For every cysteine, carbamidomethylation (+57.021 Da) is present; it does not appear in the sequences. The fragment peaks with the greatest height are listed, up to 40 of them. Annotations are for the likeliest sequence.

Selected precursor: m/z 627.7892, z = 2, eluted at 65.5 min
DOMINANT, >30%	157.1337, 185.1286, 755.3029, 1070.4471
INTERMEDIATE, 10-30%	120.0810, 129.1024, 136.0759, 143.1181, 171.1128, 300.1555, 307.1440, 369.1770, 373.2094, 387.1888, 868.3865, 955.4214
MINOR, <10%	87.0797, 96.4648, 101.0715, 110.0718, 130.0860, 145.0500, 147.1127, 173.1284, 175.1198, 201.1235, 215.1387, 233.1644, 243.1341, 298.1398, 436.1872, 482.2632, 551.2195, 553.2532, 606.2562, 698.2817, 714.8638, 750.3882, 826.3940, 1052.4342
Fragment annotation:
147.1127 → y1 +K
307.1440 → y2 +C
436.1872 → y3 +E
698.2817 → y5 +FD
755.3029 → y6 +G
868.3865 → y7 +L
955.4214 → y8 +S
1070.4471 → y9 +D
185.1286 → b2 +AI
300.1555 → b3 +D
387.1888 → b4 +S
129.1024 → y1-H2O
130.0860 → y1-NH3
1052.4342 → y9-H2O
369.1770 → b4-H2O
482.2632 → b5-H2O
157.1337 → a2
143.1181 → LG-CO internal
171.1128 → LG internal
173.1284 → SL-CO internal
201.1235 → SL internal
120.0810 → imm F
Likeliest peptide: AIDSLGFDECK (99%)
PTMs: only the fixed ones; Calculated mass: 1253.5598 Da; Share of listed intensity explained: 77%; Cleavages seen: 8 of 10; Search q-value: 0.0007; Measured neutral mass: 1253.564 Da; Order not fixed by the main ion series: A1-I2, F7-D8

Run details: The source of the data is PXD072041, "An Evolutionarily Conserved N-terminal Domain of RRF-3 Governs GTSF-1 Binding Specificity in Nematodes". Organisms in this study: Caenorhabditis briggsae and Pristionchus pacificus. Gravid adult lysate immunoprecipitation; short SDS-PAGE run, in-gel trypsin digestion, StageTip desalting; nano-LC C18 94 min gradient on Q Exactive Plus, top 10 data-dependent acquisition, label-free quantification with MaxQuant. Sample details: material: whole animals (gravid adults); genotype: wild type; treatment: IgG control (rabbit IgG); time: adult; extract: immunoprecipitation. The proteins had been digested by trypsin. Mass spectrometer: Q Exactive Plus. Fragmentation method: HCD.